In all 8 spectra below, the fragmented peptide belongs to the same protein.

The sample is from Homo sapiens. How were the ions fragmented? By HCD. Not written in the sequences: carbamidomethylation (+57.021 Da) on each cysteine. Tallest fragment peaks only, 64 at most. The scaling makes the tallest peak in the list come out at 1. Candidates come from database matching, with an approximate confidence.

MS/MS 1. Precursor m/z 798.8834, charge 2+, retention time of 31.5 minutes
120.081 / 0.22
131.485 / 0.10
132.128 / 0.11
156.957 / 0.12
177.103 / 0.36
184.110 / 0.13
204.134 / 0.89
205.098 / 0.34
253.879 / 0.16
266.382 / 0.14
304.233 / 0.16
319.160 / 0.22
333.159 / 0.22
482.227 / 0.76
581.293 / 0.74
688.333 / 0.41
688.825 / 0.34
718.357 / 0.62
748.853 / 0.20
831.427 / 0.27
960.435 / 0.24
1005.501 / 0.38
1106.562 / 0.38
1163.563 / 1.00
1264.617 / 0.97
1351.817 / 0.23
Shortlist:
  GFQTGTSSLHVYDGK - high
Labelled peaks: 120.081 is immonium F, 177.103 is a2, 204.134 is y2, 205.098 is b2, 319.160 is y3, 333.159 is b3, 482.227 is y4, 581.293 is y5, 688.333 is y13-NH3²⁺, 718.357 is y6, 831.427 is y7, 1005.501 is y9, 1106.562 is y10, 1163.563 is y11, 1264.617 is y12

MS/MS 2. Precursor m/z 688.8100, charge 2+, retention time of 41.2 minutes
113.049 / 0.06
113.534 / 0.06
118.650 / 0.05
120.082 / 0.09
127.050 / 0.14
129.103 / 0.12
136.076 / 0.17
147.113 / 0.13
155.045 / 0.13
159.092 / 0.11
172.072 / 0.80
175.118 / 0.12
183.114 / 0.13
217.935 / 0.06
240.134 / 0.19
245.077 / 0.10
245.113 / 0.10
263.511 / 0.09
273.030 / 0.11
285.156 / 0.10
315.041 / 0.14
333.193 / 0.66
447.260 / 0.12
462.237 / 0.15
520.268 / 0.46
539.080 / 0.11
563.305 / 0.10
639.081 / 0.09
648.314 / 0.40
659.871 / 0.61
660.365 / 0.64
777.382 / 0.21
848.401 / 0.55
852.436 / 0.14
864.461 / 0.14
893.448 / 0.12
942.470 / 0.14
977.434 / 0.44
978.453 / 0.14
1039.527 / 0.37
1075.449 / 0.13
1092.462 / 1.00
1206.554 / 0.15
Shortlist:
  GNIDEAEWEWK - high
Labelled peaks: 129.103 is y1-H2O, 147.113 is y1, 155.045 is b2-NH3, 159.092 is immonium W, 172.072 is b2, 245.077 is int(DE), 285.156 is b3, 333.193 is y2, 462.237 is y3, 648.314 is y4, 848.401 is y6, 977.434 is y7, 1075.449 is y8-NH3, 1092.462 is y8

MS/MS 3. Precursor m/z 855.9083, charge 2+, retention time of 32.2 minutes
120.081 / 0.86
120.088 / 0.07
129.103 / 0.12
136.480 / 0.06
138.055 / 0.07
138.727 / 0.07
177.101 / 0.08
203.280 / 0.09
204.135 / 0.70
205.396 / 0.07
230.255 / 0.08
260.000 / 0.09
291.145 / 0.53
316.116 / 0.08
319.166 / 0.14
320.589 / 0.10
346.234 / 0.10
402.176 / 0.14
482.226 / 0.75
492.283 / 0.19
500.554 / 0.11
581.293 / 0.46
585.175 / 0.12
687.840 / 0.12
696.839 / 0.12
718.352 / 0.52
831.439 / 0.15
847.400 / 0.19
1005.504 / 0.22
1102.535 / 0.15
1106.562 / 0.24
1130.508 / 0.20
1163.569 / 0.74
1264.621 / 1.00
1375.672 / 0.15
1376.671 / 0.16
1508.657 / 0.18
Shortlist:
  GGGFQTGTSSLHVYDGK - high
Labelled peaks: 120.081 is immonium F, 129.103 is y1-H2O, 204.135 is y2, 319.166 is y3, 482.226 is y4, 581.293 is y5, 687.840 is y13-H2O²⁺, 696.839 is b14²⁺, 718.352 is y6, 831.439 is y7, 847.400 is precursor-NH3²⁺, 1005.504 is y9, 1102.535 is a12, 1106.562 is y10, 1130.508 is b12, 1163.569 is y11, 1264.621 is y12, 1375.672 is y13-NH3, 1376.671 is y13-NH3 13C

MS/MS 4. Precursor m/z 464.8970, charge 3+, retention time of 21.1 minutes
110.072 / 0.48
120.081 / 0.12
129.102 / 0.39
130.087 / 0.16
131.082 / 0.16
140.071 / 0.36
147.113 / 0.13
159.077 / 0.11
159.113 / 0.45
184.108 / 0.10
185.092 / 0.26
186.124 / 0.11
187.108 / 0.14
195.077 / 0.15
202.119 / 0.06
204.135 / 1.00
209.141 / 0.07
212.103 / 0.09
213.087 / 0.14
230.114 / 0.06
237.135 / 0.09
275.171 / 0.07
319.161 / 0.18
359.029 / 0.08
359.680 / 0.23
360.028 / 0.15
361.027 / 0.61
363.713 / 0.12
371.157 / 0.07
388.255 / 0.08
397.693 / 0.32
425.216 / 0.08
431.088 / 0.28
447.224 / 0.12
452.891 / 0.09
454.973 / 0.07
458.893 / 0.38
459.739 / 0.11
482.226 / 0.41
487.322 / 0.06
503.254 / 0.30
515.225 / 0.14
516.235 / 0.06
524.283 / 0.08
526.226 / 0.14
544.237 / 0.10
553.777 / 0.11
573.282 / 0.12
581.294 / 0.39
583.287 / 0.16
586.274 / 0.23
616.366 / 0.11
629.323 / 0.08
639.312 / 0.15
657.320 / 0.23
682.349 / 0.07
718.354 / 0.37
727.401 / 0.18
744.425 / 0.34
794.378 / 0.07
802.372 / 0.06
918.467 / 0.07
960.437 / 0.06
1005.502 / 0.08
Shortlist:
  QTGTSSLHVYDGK - high
Labelled peaks: 110.072 is immonium H, 129.102 is y1-H2O, 130.087 is y1-NH3, 131.082 is int(TG-CO), 147.113 is y1, 159.077 is int(TG), 186.124 is y2-H2O, 187.108 is y2-NH3, 202.119 is a2, 204.135 is y2, 209.141 is int(HV-CO), 212.103 is b2-H2O, 213.087 is b2-NH3, 230.114 is b2, 237.135 is int(HV), 319.161 is y3, 359.680 is y6²⁺, 371.157 is b4-NH3, 397.693 is b8-H2O²⁺, 425.216 is int(SSLH), 447.224 is b9-H2O²⁺, 458.893 is precursor-H2O³⁺, 459.739 is y8²⁺, 482.226 is y4, 503.254 is y9²⁺, 515.225 is int(HVYD), 544.237 is b6-H2O, 553.777 is y10²⁺, 573.282 is y11-H2O²⁺, 581.294 is y5, 586.274 is b11-H2O²⁺, 657.320 is b7-H2O, 718.354 is y6, 794.378 is b8-H2O, 918.467 is y8, 1005.502 is y9

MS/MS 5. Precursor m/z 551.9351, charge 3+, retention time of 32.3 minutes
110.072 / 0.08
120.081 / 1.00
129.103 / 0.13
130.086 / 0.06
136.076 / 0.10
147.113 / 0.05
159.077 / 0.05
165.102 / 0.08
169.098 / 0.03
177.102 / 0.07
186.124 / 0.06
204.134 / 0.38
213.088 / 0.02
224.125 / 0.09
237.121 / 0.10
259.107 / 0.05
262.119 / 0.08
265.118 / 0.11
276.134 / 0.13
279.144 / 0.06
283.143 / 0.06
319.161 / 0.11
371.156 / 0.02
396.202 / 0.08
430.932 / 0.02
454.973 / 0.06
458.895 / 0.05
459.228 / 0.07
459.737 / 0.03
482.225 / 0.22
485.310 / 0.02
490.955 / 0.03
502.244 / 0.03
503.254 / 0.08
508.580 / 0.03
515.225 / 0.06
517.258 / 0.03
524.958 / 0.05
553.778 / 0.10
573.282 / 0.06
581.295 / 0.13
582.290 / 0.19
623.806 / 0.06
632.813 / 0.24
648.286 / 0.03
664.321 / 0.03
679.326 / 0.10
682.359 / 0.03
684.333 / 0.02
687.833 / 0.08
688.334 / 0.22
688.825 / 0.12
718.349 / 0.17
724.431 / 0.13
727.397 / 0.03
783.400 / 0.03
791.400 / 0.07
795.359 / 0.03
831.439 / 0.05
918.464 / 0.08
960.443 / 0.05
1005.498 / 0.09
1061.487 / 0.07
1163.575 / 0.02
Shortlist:
  GGFQTGTSSLHVYDGK - high
Labelled peaks: 110.072 is immonium H, 120.081 is immonium F, 129.103 is y1-H2O, 130.086 is y1-NH3, 136.076 is immonium Y, 147.113 is y1, 159.077 is int(TG), 186.124 is y2-H2O, 204.134 is y2, 262.119 is b3, 276.134 is int(FQ), 319.161 is y3, 459.737 is y8²⁺, 482.225 is y4, 503.254 is y9²⁺, 515.225 is int(HVYD), 553.778 is y10²⁺, 573.282 is y11-H2O²⁺, 581.295 is y5, 582.290 is y11²⁺, 623.806 is y12-H2O²⁺, 632.813 is y12²⁺, 687.833 is y13-H2O²⁺, 688.334 is y13-NH3²⁺, 718.349 is y6, 831.439 is y7, 918.464 is y8, 1005.498 is y9, 1163.575 is y11

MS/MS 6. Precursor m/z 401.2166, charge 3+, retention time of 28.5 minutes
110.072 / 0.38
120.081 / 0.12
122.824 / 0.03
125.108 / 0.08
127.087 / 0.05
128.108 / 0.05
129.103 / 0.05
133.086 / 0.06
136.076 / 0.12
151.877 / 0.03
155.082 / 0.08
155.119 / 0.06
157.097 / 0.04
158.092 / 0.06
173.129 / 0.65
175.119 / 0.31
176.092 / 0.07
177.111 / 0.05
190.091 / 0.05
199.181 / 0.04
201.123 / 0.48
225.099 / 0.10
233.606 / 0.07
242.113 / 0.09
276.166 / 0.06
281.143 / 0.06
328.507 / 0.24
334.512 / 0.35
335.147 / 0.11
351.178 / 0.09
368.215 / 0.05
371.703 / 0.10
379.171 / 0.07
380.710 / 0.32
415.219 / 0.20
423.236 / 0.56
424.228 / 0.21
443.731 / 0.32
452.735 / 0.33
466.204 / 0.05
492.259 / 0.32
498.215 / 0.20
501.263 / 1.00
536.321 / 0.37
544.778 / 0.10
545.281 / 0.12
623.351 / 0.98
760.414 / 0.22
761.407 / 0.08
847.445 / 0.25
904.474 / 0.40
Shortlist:
  LSPGSHSLFTR - high
Labelled peaks: 110.072 is immonium H, 120.081 is immonium F, 127.087 is int(PG-CO), 155.082 is int(PG), 158.092 is y1-NH3, 173.129 is a2, 175.119 is y1, 201.123 is b2, 225.099 is int(SH), 242.113 is int(SPG), 276.166 is y2, 281.143 is b6-H2O²⁺, 334.512 is y9³⁺, 371.703 is y6-H2O²⁺, 379.171 is int(PGSH), 380.710 is y6²⁺, 415.219 is y7-H2O²⁺, 423.236 is y3, 424.228 is y7²⁺, 443.731 is y8-H2O²⁺, 452.735 is y8²⁺, 466.204 is int(PGSHS), 492.259 is y9-H2O²⁺, 501.263 is y9²⁺, 536.321 is y4, 544.778 is y10²⁺, 545.281 is y10²⁺ 13C, 623.351 is y5, 760.414 is y6, 847.445 is y7, 904.474 is y8

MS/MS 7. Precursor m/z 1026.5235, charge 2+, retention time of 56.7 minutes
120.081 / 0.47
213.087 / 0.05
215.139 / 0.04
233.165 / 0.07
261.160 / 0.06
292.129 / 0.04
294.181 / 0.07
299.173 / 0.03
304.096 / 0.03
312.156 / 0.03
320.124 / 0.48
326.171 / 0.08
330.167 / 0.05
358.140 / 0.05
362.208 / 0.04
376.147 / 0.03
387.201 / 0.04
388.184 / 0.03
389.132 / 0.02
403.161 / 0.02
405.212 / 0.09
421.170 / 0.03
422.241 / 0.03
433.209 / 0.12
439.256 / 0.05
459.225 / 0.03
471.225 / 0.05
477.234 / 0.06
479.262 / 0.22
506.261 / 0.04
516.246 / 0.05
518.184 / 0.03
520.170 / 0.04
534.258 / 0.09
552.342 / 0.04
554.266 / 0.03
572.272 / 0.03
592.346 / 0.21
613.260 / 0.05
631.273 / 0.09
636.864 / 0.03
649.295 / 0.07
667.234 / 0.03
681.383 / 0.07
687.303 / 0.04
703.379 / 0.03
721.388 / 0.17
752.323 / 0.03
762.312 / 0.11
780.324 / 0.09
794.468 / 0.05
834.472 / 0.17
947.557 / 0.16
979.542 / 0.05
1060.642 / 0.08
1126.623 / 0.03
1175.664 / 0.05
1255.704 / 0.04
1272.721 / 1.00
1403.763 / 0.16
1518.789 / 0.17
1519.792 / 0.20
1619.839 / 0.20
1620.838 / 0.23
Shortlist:
  GDFLTDMPDILLELGQFK - high
Labelled peaks: 120.081 is immonium F, 213.087 is int(PD), 215.139 is int(LT), 233.165 is int(FL-CO), 261.160 is int(FL), 292.129 is a3, 294.181 is y2, 299.173 is int(LGQ), 312.156 is int(LTD-H2O), 320.124 is b3, 326.171 is int(PDI), 330.167 is int(LTD), 362.208 is int(FLT), 405.212 is y3-NH3, 422.241 is y3, 433.209 is b4, 439.256 is int(PDIL), 477.234 is int(DFLT), 479.262 is y4, 506.261 is a5, 516.246 is b5-H2O, 534.258 is b5, 552.342 is int(PDILL), 592.346 is y5, 631.273 is b6-H2O, 636.864 is y11²⁺, 681.383 is int(PDILLE), 703.379 is y6-H2O, 721.388 is y6, 762.312 is b7-H2O, 780.324 is b7, 834.472 is y7, 947.557 is y8, 1060.642 is y9, 1175.664 is y10, 1255.704 is y11-NH3, 1272.721 is y11, 1403.763 is y12, 1518.789 is y13, 1519.792 is y13 13C, 1619.839 is y14, 1620.838 is y14 13C

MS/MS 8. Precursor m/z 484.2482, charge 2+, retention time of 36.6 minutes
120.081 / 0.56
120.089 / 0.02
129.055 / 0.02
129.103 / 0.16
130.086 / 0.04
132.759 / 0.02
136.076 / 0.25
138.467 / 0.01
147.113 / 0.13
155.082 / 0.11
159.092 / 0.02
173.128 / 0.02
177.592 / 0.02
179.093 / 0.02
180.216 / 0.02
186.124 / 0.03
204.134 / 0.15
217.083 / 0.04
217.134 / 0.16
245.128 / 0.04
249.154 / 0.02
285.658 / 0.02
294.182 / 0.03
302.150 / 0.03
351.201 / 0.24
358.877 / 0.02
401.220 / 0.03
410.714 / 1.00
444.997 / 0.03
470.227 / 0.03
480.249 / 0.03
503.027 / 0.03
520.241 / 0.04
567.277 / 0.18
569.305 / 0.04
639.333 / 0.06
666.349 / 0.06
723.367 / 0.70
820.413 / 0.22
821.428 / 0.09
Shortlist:
  FPGVSEFGK - high
Labelled peaks: 120.081 is immonium F, 129.103 is y1-H2O, 130.086 is y1-NH3, 147.113 is y1, 155.082 is int(PG), 186.124 is y2-H2O, 204.134 is y2, 217.083 is int(SE), 217.134 is a2, 245.128 is b2, 302.150 is b3, 351.201 is y3, 401.220 is b4, 410.714 is y8²⁺, 470.227 is int(PGVSE), 480.249 is y4, 567.277 is y5, 666.349 is y6, 723.367 is y7, 820.413 is y8

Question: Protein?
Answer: Cholinesterase (BCHE, P06276).

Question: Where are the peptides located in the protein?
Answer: GGGFQTGTSSLHVYDGK (143-159), GGFQTGTSSLHVYDGK (144-159), GFQTGTSSLHVYDGK (145-159), QTGTSSLHVYDGK (147-159), LSPGSHSLFTR (237-247), GDFLTDMPDILLELGQFK (324-341), FPGVSEFGK (386-394), GNIDEAEWEWK (562-572).

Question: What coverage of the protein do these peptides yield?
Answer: 11% of the sequence (66 out of 602 residues).